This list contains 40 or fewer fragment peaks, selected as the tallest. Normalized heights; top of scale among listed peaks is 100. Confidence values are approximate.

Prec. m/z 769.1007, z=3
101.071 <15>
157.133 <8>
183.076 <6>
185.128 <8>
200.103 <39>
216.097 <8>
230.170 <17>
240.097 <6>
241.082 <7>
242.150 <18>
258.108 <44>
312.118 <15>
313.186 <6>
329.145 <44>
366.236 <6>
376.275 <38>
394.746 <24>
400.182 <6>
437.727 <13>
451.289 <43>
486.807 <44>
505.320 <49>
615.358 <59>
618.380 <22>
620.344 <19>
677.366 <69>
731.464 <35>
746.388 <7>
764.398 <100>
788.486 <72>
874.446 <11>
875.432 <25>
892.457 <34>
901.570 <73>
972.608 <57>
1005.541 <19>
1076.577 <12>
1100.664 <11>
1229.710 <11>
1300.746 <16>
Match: [TMT6plex]-FQLLGLAQEALQSGDEK[TMT6plex]
Estimated probability: 99%
Lower-ranked matches: none found
Mods: a TMT 6/10/11-plex tag on the N-terminus and a TMT 6/10/11-plex tag on K17; Monoisotopic mass: 2304.2731 Da; Mass error: +3.1 ppm; Share of listed intensity explained: 82%; Bond coverage: 14 of 16; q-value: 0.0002; Order not shown by the fragments: F1-L3
Interpreted peaks:
101.071 → Q immonium
157.133 → int. LA-28
185.128 → int. LA
200.103 → int. AQ
216.097 → int. QS
230.170 → intact tag
240.097 → int. QE-18
242.150 → int. QL
258.108 → int. QE
313.186 → int. LAQ
329.145 → int. AQE
376.275 → y1
400.182 → int. AQEA
437.727 → y6-18(2+)
505.320 → y2
618.380 → b3
620.344 → y3
677.366 → y4
731.464 → b4
746.388 → y5-18
764.398 → y5
788.486 → b5
874.446 → y6-18
875.432 → y6-17
892.457 → y6
901.570 → b6
972.608 → b7
1005.541 → y7
1076.577 → y8
1100.664 → b8
1229.710 → b9
1300.746 → b10

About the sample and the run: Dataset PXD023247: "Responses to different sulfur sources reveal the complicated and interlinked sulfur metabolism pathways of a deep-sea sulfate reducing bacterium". The analysed material came from Oceanidesulfovibrio marinus. Sample details: run type: fraction series; strain: CS1; material: cells. Proteolytic enzyme: trypsin. MS instrument: Q Exactive Plus | fragmentation: HCD.